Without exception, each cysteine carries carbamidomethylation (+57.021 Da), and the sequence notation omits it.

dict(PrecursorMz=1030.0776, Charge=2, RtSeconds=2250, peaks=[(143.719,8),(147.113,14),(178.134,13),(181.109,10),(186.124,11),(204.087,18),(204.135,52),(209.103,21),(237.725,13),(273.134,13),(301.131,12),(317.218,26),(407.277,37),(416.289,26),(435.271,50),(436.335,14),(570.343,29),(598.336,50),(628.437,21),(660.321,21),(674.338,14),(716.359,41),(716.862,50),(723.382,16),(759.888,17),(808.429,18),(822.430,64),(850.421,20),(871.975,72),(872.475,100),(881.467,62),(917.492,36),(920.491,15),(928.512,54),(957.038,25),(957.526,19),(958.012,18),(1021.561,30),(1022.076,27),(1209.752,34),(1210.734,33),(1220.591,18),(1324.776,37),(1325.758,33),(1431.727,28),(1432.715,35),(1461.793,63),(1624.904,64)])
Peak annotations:
* 147.113 = y1
* 181.109 = internal AH-CO
* 186.124 = y2-H2O
* 204.135 = y2
* 209.103 = internal AH
* 273.134 = internal HY-CO
* 301.131 = internal HY
* 317.218 = y3
* 407.277 = a4
* 416.289 = y4
* 435.271 = b4
* 570.343 = a5
* 598.336 = b5
* 628.437 = y6
* 716.359 = b12²⁺
* 716.862 = b12²⁺ 13C
* 822.430 = b14²⁺
* 850.421 = b7
* 871.975 = b15²⁺
* 872.475 = y15-H2O²⁺
* 881.467 = y15²⁺
* 928.512 = b16²⁺
* 957.038 = b17²⁺
* 1021.561 = p-NH3²⁺
* 1209.752 = y11
* 1324.776 = y12
* 1431.727 = b12
* 1461.793 = y13
* 1624.904 = y14
Possible peptides: {"LLAHYHDNVRPDIVVLGK": "99%"}
PTMs: none
Explained intensity: 74%

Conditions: The proteins underwent trypsin digestion. Fragmentation method: HCD.